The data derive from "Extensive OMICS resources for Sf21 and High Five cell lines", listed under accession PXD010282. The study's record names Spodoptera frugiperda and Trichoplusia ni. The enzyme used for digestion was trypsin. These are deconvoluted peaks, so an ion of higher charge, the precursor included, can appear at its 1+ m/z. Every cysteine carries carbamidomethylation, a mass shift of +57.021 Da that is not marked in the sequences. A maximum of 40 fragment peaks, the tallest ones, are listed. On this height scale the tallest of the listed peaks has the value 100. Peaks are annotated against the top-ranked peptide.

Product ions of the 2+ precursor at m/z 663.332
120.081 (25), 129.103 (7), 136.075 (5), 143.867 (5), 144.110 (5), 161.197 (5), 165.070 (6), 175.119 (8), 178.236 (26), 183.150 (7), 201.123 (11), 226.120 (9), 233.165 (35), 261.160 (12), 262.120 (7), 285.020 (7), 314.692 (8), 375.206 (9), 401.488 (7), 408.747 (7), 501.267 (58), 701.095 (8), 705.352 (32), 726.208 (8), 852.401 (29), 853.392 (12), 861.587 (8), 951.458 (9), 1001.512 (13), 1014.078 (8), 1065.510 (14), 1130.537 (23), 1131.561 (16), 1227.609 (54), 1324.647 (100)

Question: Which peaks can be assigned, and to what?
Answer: 501.267 y_4, 705.352 y_6 +GF, 852.401 y_7 +M(+15.99), 951.458 y_8 +V, 1065.510 y_9 +N, 261.160 b_2 +IF, 375.206 b_3 +N, 129.103 y_1-H2O, 1001.512 y_9-CH4SO, 233.165 a_2, 120.081 imm. F

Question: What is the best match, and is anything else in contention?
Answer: IFNVM(+15.99)GFPQEK, 99%

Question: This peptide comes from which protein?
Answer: Cyclin-dependent kinase 8 (LOC118276426, A0A9R0EPW4, Spodoptera frugiperda), residues 269 to 279; it is shared, with other genes numbering 2.

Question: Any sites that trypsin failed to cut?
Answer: No.

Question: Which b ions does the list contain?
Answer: b2 and b3.